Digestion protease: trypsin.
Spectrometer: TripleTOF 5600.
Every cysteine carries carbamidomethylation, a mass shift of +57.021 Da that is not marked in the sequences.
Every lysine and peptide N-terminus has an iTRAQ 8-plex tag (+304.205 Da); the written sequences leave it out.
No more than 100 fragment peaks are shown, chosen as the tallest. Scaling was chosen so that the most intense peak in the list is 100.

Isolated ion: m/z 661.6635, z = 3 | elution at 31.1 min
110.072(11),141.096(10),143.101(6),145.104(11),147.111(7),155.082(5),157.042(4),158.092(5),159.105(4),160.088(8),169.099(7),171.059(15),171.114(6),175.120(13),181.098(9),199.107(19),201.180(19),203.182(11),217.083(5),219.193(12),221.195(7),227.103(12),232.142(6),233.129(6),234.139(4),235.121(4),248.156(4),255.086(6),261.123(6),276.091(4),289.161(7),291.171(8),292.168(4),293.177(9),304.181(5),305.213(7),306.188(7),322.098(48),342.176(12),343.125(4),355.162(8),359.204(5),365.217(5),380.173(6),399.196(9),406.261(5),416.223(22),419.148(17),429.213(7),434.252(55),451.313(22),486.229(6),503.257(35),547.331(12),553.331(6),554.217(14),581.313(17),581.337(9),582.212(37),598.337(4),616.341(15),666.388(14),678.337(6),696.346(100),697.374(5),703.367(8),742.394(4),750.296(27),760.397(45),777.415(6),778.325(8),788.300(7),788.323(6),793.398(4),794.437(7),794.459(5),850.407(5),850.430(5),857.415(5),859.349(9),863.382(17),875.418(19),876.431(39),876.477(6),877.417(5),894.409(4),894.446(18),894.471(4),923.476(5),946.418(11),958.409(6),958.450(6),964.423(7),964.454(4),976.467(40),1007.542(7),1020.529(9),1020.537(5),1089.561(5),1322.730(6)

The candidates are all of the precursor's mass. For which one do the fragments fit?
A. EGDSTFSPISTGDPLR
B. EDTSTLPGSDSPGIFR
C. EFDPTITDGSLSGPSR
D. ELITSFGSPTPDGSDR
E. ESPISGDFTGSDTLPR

Pick C, EFDPTITDGSLSGPSR.

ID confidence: fairly high
Identified fragments: 175.120 = y1; 359.204 = y3; 416.223 = y4; 503.257 = y5; 616.341 = y6; 703.367 = y7; 760.397 = y8; 875.418 = y9; 976.467 = y10; 1089.561 = y11; 434.252 = b1; 581.313 = b2; 696.346 = b3; 793.398 = b4; 894.446 = b5; 1007.542 = b6; 158.092 = y1-NH3; 342.176 = y3-NH3; 399.196 = y4-NH3; 486.229 = y5-NH3; 598.337 = y6-H2O; 742.394 = y8-H2O; 857.415 = y9-H2O; 429.213 = y9-H2O 2+; 958.450 = y10-H2O; 678.337 = b3-H2O; 876.431 = b5-H2O; 406.261 = a1; 553.331 = a2; 155.082 = int GP; 171.114 = int PT-CO; 181.098 = int PT-H2O; 199.107 = int PT; 217.083 = int TD; 305.213 = whole tag